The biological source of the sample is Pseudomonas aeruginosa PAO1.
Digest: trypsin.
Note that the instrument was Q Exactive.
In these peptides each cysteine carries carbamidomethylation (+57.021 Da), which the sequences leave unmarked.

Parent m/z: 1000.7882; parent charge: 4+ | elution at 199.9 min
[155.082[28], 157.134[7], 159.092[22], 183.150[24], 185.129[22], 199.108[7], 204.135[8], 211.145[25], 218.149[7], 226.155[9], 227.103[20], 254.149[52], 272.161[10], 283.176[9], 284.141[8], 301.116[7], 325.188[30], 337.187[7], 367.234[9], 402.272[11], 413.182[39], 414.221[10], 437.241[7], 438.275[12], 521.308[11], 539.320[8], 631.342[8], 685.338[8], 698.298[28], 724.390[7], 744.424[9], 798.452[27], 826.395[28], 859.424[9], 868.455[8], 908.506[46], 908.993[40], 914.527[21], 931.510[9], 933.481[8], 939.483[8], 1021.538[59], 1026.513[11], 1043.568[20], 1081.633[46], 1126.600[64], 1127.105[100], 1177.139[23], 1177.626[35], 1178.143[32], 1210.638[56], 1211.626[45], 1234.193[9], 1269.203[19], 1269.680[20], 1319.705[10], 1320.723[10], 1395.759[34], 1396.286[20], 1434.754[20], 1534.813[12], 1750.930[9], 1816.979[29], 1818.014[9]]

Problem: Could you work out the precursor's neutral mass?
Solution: It is 3999.124 Da, since (m/z − 1.00728) × 4 gives that value.

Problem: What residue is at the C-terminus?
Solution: Lysine, symbol K.

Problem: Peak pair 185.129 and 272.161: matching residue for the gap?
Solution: The spacing of 87.032 matches serine (S), whose residue mass is 87.032.

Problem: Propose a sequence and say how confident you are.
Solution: LASLKPGMPWEPGVALTPLPEPGKVDYLEGLLNDALAK (prob. 99%)

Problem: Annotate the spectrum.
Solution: {"y2+": 218.149, "y4+": 402.272, "y6+": 631.342, "y7+": 744.424, "y9+": 914.527, "y10+": 1043.568, "y12+": 1319.705, "y13+": 1434.754, "y17++": 908.506, "y19++": 1021.538, "y21++": 1126.600, "y22++": 1177.139, "y24++": 1269.203, "y27++": 1395.759, "b2+": 185.129, "b3+": 272.161, "b8+": 798.452, "b11+": 1210.638, "b15+": 1534.813, "b24++": 1234.193, "b3-H2O+": 254.149, "b4-H2O+": 367.234, "a2+": 157.134, "internal PG": 155.082, "internal PL-CO": 183.150, "internal TP": 199.108, "internal PL": 211.145, "internal KP": 226.155, "internal EP": 227.103, "internal KPG": 283.176, "internal PW": 284.141, "internal NDA": 301.116, "internal PGVA": 325.188, "internal PWE": 413.182, "internal KPGM": 414.221, "internal PLPE": 437.241, "internal PGVAL": 438.275, "internal PGVALT": 539.320, "internal PGMPWE": 698.298, "immonium W": 159.092, "y21++ isotope": 1127.105}

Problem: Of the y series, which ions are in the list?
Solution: y2, y4, y6, y7, y9, y10, y12, y13, y17, y19, y21, y22, y24 and y27.

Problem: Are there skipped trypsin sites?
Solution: Cleavage did not occur after K24; the total is 1.

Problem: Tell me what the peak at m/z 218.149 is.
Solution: Identity of m/z 218.149: y2+ - the last 2 residues (AK), charge 1+.

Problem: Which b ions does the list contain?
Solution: b2, b3, b8, b11, b15 and b24.